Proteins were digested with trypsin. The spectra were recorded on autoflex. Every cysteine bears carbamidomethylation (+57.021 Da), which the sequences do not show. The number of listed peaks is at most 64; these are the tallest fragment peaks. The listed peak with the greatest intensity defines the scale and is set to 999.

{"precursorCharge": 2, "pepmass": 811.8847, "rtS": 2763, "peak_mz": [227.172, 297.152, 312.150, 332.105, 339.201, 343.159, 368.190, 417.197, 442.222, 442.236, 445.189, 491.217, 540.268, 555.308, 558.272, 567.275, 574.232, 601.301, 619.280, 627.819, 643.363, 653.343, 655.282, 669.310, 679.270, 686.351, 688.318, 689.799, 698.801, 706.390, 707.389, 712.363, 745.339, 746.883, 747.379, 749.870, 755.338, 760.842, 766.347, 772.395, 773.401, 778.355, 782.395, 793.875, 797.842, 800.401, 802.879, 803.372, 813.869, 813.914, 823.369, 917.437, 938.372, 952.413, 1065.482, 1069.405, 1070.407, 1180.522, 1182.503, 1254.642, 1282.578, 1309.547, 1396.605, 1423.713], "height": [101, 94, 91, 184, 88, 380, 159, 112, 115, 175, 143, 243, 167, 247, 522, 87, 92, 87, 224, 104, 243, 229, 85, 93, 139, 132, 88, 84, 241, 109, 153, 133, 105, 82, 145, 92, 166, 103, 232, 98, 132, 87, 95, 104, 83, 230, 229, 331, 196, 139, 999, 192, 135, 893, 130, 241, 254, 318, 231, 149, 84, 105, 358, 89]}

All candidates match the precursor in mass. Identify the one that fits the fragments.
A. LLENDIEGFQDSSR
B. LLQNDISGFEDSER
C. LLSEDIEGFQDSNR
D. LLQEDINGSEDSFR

Option C. Matches (b and y ions) = 4 for A, 4 for B, 15 for C and 4 for D.

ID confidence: confident, 99%
Peak assignments: 227.172 b2, 445.189 int LSED, 491.217 y4, 540.268 b5-H2O, 558.272 b5, 619.280 y5, 653.343 b6-H2O, 655.282 y11^2, 689.799 y12-H2O^2, 698.801 y12^2, 755.338 y13^2, 766.347 y6, 782.395 b7-H2O, 800.401 b7, 802.879 parent-H2O^2, 803.372 parent-NH3^2, 823.369 y7, 952.413 y8, 1065.482 y9, 1180.522 y10, 1309.547 y11, 1396.605 y12